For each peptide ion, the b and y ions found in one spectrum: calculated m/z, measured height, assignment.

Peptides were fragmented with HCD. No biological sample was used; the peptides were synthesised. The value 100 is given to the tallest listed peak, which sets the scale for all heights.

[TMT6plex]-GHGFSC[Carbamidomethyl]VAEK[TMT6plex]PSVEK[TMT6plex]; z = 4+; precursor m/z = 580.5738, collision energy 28
(673.408 100) y8(2+)
(788.472 43) y5
(637.890 40) y7(2+)
(438.205 39) b6(2+)
(511.275 38) b10(3+)
(722.942 31) y9(2+)
(573.368 27) y6(2+)
(487.739 24) b7(2+)
(358.190 21) b5(2+)
(394.739 19) y5(2+)
(314.674 15) b4(2+)
(766.408 15) b10(2+)
(802.958 14) y10(2+)
(481.272 13) b3
(523.258 13) b8(2+)
(505.318 12) y2
(846.474 12) y11(2+)
(628.340 10) b4
(241.140 9) b3(2+)
(376.276 9) y1
(587.779 9) b9(2+)
(715.372 7) b5
(604.387 6) y3
(691.419 6) y4
(875.403 5) b6
(212.629 4) b2(2+)
(424.251 4) b2
(535.641 1) y10(3+)
(974.472 1) b7

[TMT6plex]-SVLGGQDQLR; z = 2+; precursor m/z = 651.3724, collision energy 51
(416.262 100) y3
(317.202 91) b1
(175.119 75) y1
(529.355 30) b3
(586.376 26) b4
(643.398 14) b5
(288.203 13) y2
(886.483 9) b7
(773.390 4) y7
(531.289 3) y4
(771.456 3) b6
(716.369 2) y6

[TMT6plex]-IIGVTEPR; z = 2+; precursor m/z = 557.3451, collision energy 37
(272.172 100) y2
(175.119 48) y1
(842.518 39) b6
(343.254 24) b1
(771.436 23) y7
(612.428 22) b4
(513.360 20) b3
(713.476 20) b5
(456.338 15) b2
(658.352 13) y6
(939.571 7) b7
(502.262 2) y4

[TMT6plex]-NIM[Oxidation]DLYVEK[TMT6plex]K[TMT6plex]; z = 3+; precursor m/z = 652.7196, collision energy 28
(619.400 100) y6(2+)
(719.360 26) b4
(367.270 25) y2(2+)
(376.276 13) y1
(344.213 10) b1
(431.792 10) y3(2+)
(481.326 9) y4(2+)
(457.297 8) b2
(750.431 8) y8(2+)
(562.858 7) y5(2+)
(790.942 7) b9(2+)
(676.913 6) y7(2+)
(806.973 5) y9(2+)
(832.444 5) b5
(862.576 5) y3
(961.645 5) y4
(604.333 4) b3
(733.534 3) y2

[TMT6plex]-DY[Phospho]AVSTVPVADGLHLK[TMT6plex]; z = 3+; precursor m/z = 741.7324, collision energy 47
(376.276 100) y1
(659.264 84) b3
(489.360 81) y2
(758.332 41) b4
(588.227 39) b2
(345.197 33) b1
(626.419 27) y3
(313.713 21) y3(2+)
(796.524 8) y5
(845.364 7) b5
(946.412 3) b6
(739.503 2) y4
(911.551 2) y6
(982.588 2) y7
(1081.657 2) y8
(398.766 1) y5(2+)
(491.798 1) y7(2+)
(541.332 1) y8(2+)
(1045.480 1) b7
(1178.709 1) y9